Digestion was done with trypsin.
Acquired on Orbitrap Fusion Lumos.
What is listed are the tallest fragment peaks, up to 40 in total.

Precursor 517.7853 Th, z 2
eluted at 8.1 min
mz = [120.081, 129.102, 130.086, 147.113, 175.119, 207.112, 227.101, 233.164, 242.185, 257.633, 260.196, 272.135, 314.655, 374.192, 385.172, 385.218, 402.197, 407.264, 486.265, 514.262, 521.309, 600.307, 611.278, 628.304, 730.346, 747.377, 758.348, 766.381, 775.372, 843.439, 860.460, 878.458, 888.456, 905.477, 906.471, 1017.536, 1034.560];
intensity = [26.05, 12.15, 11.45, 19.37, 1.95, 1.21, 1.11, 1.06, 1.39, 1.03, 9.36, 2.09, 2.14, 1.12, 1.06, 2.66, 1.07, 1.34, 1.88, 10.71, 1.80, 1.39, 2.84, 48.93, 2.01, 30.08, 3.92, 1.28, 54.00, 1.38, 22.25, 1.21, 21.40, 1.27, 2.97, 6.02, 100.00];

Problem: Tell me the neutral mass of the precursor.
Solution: 1033.556 Da = 2 × (m/z − 1.00728).

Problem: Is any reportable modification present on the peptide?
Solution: No modification to report.

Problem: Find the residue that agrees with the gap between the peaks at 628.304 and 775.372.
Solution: The separation is 147.068, consistent with phenylalanine (F) at residue mass 147.068.

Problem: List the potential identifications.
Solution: RDLENFLK
Chance of being right: 0.99

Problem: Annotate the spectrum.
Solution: 120.081 [immonium F], 129.102 [y1-H2O+], 130.086 [y1-NH3+], 147.113 [y1+], 242.185 [y2-H2O+], 257.633 [b4++], 260.196 [y2+], 272.135 [b2+], 314.655 [b5++], 385.218 [b3+], 407.264 [y3+], 486.265 [a4+], 514.262 [b4+], 521.309 [y4+], 600.307 [a5+], 611.278 [b5-NH3+], 628.304 [b5+], 747.377 [a6+], 758.348 [b6-NH3+], 775.372 [b6+], 860.460 [a7+], 878.458 [y7+], 888.456 [b7+], 1034.560 [parent+]

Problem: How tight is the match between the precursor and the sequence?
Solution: The calculated m/z comes out at 517.7851, for an error of +0.4 ppm.